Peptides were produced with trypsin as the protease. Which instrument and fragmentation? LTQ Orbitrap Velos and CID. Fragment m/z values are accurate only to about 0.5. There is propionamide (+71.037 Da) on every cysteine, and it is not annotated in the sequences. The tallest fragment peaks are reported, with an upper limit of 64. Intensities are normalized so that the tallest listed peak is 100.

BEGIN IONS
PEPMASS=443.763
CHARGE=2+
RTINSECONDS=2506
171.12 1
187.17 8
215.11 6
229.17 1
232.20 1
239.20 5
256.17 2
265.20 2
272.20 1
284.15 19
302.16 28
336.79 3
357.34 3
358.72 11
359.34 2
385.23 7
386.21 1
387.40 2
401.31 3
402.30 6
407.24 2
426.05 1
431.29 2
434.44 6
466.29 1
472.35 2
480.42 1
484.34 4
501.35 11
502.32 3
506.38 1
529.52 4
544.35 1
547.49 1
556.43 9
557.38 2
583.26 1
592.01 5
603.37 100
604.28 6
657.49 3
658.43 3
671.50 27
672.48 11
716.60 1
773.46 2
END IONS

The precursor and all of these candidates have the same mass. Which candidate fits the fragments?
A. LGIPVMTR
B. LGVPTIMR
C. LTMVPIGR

The answer is A, LGIPVMTR. b and y ions that find a matching peak: 11 for A, 5 for B and 6 for C.

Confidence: high
Peak assignments:
- y3, 407.24
- y5, 603.37
- y5(2+), 302.16
- y6(2+), 358.72
- y7, 773.46
- y7(2+), 387.40
- b3, 284.15
- y5 iso1, 604.28